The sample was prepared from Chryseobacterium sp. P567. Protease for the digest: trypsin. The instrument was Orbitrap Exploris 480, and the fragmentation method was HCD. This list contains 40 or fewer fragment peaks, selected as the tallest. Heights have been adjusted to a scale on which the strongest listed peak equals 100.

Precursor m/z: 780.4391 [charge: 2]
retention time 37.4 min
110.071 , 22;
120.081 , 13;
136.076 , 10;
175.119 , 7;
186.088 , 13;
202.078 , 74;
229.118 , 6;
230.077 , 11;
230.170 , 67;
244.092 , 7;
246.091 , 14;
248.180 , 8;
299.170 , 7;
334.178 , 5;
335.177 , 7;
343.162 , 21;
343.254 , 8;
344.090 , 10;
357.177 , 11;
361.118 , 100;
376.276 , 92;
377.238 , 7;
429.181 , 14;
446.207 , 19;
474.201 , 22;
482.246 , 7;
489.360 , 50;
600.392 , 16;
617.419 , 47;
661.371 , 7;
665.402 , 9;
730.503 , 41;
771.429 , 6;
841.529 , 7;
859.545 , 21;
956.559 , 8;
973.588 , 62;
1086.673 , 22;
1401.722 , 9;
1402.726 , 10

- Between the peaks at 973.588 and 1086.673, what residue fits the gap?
  The gap comes to 113.085. The residue that fits is leucine or isoleucine (L/I), residue mass 113.084.

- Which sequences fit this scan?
  MNDLINELQLK(tmt) (99%)

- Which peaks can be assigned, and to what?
  376.276: y1+
489.360: y2+
617.419: y3+
730.503: y4+
859.545: y5+
973.588: y6+
1086.673: y7+
246.091: b2+
361.118: b3+
474.201: b4+
841.529: y5-H2O+
956.559: y6-NH3+
344.090: b3-NH3+
446.207: a4+
771.429: p-H2O++
229.118: DL internal
230.077: ND internal
244.092: NE internal
343.162: NDL internal
357.177: INE internal
230.170: intact tag

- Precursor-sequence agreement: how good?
  Theoretical m/z 780.4369; mass error +2.9 ppm.

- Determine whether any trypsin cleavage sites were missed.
  Zero.